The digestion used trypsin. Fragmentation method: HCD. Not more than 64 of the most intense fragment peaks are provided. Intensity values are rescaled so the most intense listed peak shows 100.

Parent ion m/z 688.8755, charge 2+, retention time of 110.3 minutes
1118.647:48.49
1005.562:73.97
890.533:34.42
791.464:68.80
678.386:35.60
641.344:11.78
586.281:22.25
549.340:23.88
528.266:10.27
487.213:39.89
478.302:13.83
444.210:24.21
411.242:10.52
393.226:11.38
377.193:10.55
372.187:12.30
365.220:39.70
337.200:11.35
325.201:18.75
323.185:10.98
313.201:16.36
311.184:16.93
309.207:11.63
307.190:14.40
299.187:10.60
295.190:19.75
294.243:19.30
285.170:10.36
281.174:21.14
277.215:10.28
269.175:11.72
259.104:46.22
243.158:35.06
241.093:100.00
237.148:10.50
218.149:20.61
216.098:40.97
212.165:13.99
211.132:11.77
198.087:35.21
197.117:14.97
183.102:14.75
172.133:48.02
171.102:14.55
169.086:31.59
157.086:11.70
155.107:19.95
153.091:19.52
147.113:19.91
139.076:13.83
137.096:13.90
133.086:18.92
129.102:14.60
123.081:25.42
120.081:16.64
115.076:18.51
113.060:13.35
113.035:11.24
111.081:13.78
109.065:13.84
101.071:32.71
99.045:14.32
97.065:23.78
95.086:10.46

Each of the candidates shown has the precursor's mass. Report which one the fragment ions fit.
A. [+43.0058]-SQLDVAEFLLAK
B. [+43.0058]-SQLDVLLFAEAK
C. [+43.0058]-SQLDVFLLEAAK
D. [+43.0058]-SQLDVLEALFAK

(D)

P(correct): 99%
Fragment matches: 101.071 imm(Q), 120.081 imm(F), 129.102 y1-H2O+, 147.113 y1+, 218.149 y2+, 241.093 b2-H2O+, 259.104 b2+, 365.220 y3+, 372.187 b3+, 478.302 y4+, 487.213 b4+, 549.340 y5+, 586.281 b5+, 678.386 y6+, 791.464 y7+, 890.533 y8+, 1005.562 y9+, 1118.647 y10+